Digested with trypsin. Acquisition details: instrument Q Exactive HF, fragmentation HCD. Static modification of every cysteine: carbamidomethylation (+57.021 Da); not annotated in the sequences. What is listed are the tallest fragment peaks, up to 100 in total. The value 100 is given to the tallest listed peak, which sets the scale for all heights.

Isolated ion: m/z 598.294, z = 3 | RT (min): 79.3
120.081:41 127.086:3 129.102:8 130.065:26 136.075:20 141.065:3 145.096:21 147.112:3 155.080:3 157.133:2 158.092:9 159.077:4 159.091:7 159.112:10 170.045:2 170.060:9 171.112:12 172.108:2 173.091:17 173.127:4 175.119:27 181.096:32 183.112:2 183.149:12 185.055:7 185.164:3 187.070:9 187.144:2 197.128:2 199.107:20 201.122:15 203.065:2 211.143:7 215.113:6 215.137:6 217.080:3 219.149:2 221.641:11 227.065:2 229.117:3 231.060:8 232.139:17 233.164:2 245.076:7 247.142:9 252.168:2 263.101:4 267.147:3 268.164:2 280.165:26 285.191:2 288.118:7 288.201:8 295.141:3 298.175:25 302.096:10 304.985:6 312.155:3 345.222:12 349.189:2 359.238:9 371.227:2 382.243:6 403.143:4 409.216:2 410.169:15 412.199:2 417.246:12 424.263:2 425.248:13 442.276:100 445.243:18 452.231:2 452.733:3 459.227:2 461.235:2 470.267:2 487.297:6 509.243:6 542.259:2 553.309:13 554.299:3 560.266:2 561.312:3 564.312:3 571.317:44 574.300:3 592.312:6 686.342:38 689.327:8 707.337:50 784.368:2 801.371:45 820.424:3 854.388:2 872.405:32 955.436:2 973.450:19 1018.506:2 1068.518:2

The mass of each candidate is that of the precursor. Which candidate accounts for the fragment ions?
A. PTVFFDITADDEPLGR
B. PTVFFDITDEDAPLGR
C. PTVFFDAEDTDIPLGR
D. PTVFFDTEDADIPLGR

PTVFFDITADDEPLGR (A). In terms of matched b and y ions, the counts are 16 for A, 13 for B, 10 for C and 10 for D.

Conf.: very strong, 99%
Fragment assignments: 175.119 y1 | 232.139 y2 | 345.222 y3 | 442.276 y4 | 221.641 y4 2+ | 571.317 y5 | 686.342 y6 | 801.371 y7 | 872.405 y8 | 973.450 y9 | 199.107 b2 | 298.175 b3 | 445.243 b4 | 592.312 b5 | 707.337 b6 | 820.424 b7 | 158.092 y1-NH3 | 215.113 y2-NH3 | 424.263 y4-H2O | 425.248 y4-NH3 | 553.309 y5-H2O | 854.388 y8-H2O | 955.436 y9-H2O | 1068.518 y10-H2O | 181.096 b2-H2O | 280.165 b3-H2O | 574.300 b5-H2O | 689.327 b6-H2O | 171.112 a2 | 417.246 a4 | 564.312 a5 | 145.096 internal-TA-CO | 155.080 internal-TA-H2O | 159.077 internal-AD-CO | 173.091 internal-TA | 173.127 internal-TV-CO | 183.112 internal-TV-H2O | 183.149 internal-PL-CO | 187.070 internal-AD | 187.144 internal-IT-CO | 197.128 internal-IT-H2O | 201.122 internal-TV | 203.065 internal-DD-CO | 211.143 internal-PL | 215.137 internal-IT | 217.080 internal-DE-CO | 219.149 internal-VF-CO | 227.065 internal-DE-H2O | 229.117 internal-DI | 231.060 internal-DD | 245.076 internal-DE | 247.142 internal-VF | 263.101 internal-FD | 267.147 internal-FF-CO | 268.164 internal-PLG | 288.118 internal-TAD | 295.141 internal-FF | 302.096 internal-ADD | 403.143 internal-TADD | 410.169 internal-FFD | 120.081 immonium F